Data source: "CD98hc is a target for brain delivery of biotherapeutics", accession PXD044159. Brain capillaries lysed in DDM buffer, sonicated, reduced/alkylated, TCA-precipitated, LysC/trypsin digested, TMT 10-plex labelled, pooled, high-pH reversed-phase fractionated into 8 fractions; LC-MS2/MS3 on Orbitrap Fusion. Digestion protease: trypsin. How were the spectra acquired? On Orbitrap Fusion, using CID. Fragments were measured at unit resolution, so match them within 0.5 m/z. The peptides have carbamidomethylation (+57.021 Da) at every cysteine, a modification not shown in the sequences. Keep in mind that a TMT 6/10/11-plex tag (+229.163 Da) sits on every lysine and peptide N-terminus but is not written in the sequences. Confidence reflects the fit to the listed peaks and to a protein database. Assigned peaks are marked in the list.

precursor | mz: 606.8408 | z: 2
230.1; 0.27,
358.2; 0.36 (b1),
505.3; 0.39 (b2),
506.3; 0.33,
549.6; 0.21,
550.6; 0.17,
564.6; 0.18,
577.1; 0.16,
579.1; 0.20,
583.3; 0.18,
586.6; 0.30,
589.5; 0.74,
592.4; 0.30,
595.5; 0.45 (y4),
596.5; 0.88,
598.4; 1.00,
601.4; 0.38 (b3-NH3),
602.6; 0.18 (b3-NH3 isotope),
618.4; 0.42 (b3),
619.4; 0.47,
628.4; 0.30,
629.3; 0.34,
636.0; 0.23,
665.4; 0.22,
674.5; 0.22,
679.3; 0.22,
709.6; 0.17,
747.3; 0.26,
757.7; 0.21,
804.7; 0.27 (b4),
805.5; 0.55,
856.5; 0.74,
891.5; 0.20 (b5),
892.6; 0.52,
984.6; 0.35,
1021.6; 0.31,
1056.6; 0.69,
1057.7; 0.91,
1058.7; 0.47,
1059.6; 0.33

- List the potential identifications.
  * QFLWSFR (firm)

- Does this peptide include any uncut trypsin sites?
  Missed sites: 0.

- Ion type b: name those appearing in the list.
  b1, b2, b3, b4 and b5.

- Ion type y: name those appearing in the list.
  y4.